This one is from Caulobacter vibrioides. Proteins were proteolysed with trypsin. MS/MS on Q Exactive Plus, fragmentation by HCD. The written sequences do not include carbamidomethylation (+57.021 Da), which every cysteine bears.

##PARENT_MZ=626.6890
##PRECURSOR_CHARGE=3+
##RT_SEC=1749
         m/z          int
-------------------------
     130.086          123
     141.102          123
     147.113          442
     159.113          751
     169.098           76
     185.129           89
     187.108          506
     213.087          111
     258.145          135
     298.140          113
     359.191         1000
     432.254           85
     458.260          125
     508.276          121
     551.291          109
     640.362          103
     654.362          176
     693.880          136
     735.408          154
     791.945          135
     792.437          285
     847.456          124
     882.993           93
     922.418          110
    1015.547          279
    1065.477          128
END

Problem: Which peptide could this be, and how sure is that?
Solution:
#1 LAKDHGLKPAEFIVPDK	99%

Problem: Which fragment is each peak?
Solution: 359.191 (y3), 147.113 (y1), 1015.547 (y9), 654.362 (b12++), 735.408 (b7), 458.260 (y4), 847.456 (y7), 130.086 (y1-NH3), 141.102 (PA-CO internal), 508.276 (y9++), 298.140 (PAE internal), 213.087 (PD internal), 882.993 (y16++), 185.129 (b2), 432.254 (b8++), 169.098 (PA internal)

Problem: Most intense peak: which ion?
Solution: The signal at m/z 359.191 is annotated y3: the last 3 residues (PDK), charge 1+.

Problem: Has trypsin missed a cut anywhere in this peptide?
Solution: Count: 1. Location: after K3.

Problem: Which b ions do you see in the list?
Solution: b2, b7, b8 and b12.